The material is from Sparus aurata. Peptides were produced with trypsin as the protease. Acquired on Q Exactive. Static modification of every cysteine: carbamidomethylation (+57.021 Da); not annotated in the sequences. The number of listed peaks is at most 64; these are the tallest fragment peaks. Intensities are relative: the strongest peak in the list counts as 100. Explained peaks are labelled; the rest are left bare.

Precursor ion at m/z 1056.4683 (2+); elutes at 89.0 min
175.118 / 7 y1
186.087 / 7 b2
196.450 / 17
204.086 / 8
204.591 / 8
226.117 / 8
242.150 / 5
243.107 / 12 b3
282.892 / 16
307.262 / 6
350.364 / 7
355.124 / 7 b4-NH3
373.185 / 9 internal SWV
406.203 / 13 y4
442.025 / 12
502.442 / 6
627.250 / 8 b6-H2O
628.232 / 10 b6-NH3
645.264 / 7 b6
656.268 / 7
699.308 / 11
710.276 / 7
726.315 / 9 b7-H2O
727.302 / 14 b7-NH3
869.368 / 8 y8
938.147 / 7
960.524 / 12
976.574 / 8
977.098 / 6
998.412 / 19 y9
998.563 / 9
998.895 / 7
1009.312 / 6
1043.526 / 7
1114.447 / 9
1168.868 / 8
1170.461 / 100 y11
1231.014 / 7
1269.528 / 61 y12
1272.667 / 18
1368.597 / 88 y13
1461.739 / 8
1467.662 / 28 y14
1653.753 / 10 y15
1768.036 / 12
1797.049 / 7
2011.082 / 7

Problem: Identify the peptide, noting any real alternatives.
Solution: ANGESWVVVGDENYGEGSSR (99%)

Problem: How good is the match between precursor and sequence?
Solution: m/z (calc) = 1056.4669; error = +1.4 ppm.